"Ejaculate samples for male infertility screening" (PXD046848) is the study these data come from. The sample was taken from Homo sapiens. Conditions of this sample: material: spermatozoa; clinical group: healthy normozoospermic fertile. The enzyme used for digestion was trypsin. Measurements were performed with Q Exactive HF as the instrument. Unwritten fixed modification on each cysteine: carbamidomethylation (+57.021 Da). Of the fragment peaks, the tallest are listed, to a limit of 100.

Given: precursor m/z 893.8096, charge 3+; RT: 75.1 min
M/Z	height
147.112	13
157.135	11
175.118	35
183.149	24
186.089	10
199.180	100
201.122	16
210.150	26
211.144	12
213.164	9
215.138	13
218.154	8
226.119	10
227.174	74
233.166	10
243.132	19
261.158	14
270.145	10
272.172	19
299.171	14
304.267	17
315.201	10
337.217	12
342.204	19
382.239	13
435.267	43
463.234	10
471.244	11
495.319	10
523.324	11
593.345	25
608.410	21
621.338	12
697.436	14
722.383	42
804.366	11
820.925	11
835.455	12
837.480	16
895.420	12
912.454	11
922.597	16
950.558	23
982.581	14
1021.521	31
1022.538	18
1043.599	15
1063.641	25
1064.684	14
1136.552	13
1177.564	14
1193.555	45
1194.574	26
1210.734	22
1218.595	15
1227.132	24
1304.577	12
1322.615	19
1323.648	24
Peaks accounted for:
mz,ion
175.118,y1 +R
435.267,y3 +FL
621.338,y5 +AD
722.383,y6 +T
835.455,y7 +L
1021.521,y9 +EG
1136.552,y10 +D
1193.555,y11 +G
1322.615,y12 +E
1177.564,y21^2+
1227.132,y22^2+ +V
227.174,b2 +LL
697.436,b6
950.558,b9 +PGV
1063.641,b10 +L
1210.734,b11 +F
1218.595,y22-NH3^2+
523.324,b5-H2O
820.925,b15-H2O^2+
199.180,a2
201.122,int VT
215.138,int LT
261.158,int LF
Candidate: LLVTNRPGVLFFEGDEGLTADFLR [90%]
Chemical formula: C123H191N31O36
Calculated mass: 2678.4068 Da
Precursor mass error: +0.1 ppm
Explained intensity: 54%
From protein: Hormone-sensitive lipase (LIPE, Q05469)
Residues: 432-455
Species: Homo sapiens
Observed mass: 2678.407 Da
Order not shown by the fragments: T4-R6, P7-V9, E16-G17, A20-D21, F22-L23